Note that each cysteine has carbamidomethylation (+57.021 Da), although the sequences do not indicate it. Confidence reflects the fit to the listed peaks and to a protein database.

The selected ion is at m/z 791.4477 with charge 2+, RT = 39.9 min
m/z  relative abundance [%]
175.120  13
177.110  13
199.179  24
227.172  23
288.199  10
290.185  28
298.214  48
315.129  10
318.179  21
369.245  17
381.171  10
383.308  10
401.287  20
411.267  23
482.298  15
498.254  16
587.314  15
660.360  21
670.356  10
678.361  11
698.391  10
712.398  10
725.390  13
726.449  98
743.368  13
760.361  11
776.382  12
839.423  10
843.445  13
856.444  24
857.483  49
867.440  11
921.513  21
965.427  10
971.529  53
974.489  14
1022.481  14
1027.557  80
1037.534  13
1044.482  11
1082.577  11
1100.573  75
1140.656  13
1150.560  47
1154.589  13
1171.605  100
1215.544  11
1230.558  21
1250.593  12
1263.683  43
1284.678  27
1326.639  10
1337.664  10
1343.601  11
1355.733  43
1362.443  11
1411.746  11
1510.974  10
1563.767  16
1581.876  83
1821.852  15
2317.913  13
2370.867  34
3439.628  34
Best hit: LIALAENMPIDILR (confident)
Modifications: none; Elemental formula: C71H124N18O20S; Monoisotopic mass: 1580.8960 Da; Share of listed intensity explained: 52%; Residues the ladder does not order: P9-D11
Assignments:
175.120	y1
199.179	a2
227.172	b2
288.199	y2
298.214	b3
315.129	int AEN
369.245	int IALA
401.287	y3
678.361	y12²⁺
725.390	b7
726.449	y6
839.423	b8-NH3
856.444	b8
857.483	y7
971.529	y8
1082.577	y9-H2O
1100.573	y9
1154.589	y10-NH3
1171.605	y10
1284.678	y11
1337.664	y12-H2O
1355.733	y12
1581.876	p

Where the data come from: Source organism: Klebsiella pneumoniae subsp. pneumoniae KP5-1. Proteins reduced with DTT, alkylated with iodoacetamide and digested overnight with trypsin at 37°C; analysed by shotgun LC-MS/MS on a TripleTOF 5600. Proteins were subjected to digestion with trypsin. Note that the instrument was TripleTOF 5600.